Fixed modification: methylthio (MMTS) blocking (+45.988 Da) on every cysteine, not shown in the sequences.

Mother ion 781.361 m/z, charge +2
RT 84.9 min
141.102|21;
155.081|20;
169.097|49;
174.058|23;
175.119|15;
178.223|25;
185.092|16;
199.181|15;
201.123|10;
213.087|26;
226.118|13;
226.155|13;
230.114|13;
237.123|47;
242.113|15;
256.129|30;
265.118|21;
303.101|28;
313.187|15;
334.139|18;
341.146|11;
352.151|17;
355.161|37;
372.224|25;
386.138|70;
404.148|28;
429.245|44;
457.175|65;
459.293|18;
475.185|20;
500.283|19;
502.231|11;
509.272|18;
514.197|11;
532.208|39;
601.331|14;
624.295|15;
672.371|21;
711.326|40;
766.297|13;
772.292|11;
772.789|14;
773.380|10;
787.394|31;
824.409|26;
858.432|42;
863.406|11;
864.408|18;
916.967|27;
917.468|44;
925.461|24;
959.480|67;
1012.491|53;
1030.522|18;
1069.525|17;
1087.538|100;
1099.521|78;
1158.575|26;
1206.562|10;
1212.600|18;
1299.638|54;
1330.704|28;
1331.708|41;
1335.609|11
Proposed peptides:
1. [Acetyl]-METAGATADATAGPQK	99%
Mods: acetylation on the N-terminus | Elemental formula: C63H104N18O26S | Matched intensity: 43% | Cleavages seen: 13 of 15 | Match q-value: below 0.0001 | Protein match: U2 small nuclear ribonucleoprotein auxiliary factor 35 kDa subunit-related protein 2 (Zrsr2, Q62377) | Residues: 1-16 | Organism: Mus musculus | Measured neutral mass: 1560.707 Da
Peak identities: 155.081: int(GP), 174.058: b1, 226.118: int(PQ), 230.114: int(TAG), 303.101: b2, 372.224: y3, 386.138: b3-18, 404.148: b3, 429.245: y4, 457.175: b4-18, 475.185: b4, 500.283: y5, 514.197: b5-18, 532.208: b5, 601.331: y6, 672.371: y7, 787.394: y8, 858.432: y9, 959.480: y10, 1030.522: y11, 1069.525: y12-18, 1087.538: y12, 1158.575: y13

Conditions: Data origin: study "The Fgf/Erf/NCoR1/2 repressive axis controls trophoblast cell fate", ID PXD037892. organism=Mus musculus. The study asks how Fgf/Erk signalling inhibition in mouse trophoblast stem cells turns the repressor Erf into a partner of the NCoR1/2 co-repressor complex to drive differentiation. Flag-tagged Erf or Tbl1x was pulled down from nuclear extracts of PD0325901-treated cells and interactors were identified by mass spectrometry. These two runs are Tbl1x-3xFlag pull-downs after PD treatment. The sample: strain: TSGFP trophoblast stem cell line; material: trophoblast stem cells; genotype: Tbl1x-3xFlag overexpression; treatment: PD0325901; dose: 3 µM; extract: anti-FLAG co-immunoprecipitation of nuclear extract, on-bead digest; method: Orbitrap Fusion Lumos. Peptides were generated by digestion with trypsin. Fragmentation was done with HCD.